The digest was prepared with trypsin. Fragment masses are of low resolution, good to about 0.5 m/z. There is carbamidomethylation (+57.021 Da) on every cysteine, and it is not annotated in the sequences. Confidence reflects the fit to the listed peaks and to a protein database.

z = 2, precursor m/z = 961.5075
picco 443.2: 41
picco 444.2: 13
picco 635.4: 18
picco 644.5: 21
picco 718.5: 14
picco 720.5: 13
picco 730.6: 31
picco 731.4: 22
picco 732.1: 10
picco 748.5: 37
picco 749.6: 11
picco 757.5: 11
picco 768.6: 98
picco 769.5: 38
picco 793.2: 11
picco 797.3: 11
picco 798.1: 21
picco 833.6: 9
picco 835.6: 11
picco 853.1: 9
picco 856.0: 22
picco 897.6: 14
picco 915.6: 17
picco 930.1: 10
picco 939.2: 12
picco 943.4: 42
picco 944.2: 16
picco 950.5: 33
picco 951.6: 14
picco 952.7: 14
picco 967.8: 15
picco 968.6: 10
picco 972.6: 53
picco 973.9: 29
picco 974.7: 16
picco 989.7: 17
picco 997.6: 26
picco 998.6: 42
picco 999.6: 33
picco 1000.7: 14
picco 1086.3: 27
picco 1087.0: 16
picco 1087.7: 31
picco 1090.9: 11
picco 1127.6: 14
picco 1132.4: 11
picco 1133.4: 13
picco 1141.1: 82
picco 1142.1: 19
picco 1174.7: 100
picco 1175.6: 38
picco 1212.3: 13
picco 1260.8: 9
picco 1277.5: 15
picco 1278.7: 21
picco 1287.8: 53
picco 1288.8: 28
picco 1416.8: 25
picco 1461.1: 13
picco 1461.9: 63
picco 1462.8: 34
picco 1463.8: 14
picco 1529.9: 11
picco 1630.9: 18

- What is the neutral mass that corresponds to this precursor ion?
  Multiplying (m/z − 1.00728) by 2 gives a neutral mass of 1921.000 Da.

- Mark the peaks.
  644.5 y6, 757.5 y7 +I, 915.6 y9 +GT, 972.6 y10 +G, 1087.7 y11 +D, 1174.7 y12 +S, 1287.8 y13 +I, 1416.8 y14 +E, 1529.9 y15 +L, 1630.9 y16 +T, 635.4 b5, 748.5 b6 +I, 835.6 b7 +S, 950.5 b8 +D, 1278.7 b12, 1260.8 b12-H2O, 720.5 a6, 897.6 y9-H2O or y17(2+), 952.7 parent-H2O(2+), 749.6 b6+i, 951.6 b8+i, 1175.6 y12+i, 1288.8 y13+i

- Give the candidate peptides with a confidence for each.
  KYTLEISDGGTINAQALK
ID confidence: firm
Lower-ranked matches: none

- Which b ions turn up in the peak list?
  b5, b6, b7, b8 and b12.

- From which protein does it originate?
  Citrate synthase (CHLRE_03g149100v5, A0A2K3DVJ7), residues 47 to 64.